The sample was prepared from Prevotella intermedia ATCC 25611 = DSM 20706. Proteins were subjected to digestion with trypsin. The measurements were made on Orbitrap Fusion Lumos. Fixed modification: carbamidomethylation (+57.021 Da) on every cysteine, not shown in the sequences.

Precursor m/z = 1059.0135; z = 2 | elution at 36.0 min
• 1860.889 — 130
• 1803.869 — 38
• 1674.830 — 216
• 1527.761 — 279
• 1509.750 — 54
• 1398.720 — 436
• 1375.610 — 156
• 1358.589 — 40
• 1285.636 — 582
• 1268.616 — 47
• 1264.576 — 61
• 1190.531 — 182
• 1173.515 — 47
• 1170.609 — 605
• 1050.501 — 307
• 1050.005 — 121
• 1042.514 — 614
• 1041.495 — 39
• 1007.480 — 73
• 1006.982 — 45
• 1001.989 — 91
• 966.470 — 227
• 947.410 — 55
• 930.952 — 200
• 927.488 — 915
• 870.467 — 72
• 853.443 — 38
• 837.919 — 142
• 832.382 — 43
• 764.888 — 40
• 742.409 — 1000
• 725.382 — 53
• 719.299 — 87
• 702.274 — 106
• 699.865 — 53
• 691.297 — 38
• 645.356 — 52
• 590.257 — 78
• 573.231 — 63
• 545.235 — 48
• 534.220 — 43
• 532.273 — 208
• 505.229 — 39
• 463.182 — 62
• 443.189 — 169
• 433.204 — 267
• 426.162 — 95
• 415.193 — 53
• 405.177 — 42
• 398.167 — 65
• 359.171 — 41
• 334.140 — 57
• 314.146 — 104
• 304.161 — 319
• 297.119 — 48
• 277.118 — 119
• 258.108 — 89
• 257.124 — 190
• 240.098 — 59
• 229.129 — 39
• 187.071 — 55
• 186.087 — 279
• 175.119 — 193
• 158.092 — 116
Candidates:
  NAAGEFELDKN[Deamidated]GQPIVEER - 99%
Calculated monoisotopic mass: 2116.0073 Da | Intensity explained: 96% | Backbone bonds with an ion: 18 of 18 | Measured neutral mass: 2116.012 Da | Residues whose order the peaks leave open: none
Fragment matches: a2 (158.092), y1 (175.119), b2 (186.087), int GE (187.071), a3 (229.129), b3-NH3 (240.098), b3 (257.124), int AGE (258.108), int EF (277.118), b4-NH3 (297.119), y2 (304.161), b4 (314.146), int GEF (334.140), int N[Deamidated]GQP (398.167), int AGEF (405.177), y3-H2O (415.193), b5-NH3 (426.162), y3 (433.204), b5 (443.189), int GEFE (463.182), int FELD (505.229), y4 (532.273), b6-NH3 (573.231), b6 (590.257), y5 (645.356), y12 2+ (699.865), b7-NH3 (702.274), b7 (719.299), y6-NH3 (725.382), y6 (742.409), b8 (832.382), y14 2+ (837.919), y7-NH3 (853.443), y7 (870.467), y8 (927.488), y16 2+ (930.952), b9 (947.410), y17 2+ (966.470), y18 2+ (1001.989), y9 (1042.514), p-H2O 2+ (1050.005), p-NH3 2+ (1050.501), y10 (1170.609), b11-NH3 (1173.515), b11 (1190.531), y11-NH3 (1268.616), y11 (1285.636), b13-NH3 (1358.589), b13 (1375.610), y12 (1398.720), y13-H2O (1509.750), y13 (1527.761), y14 (1674.830), y15 (1803.869), y16 (1860.889)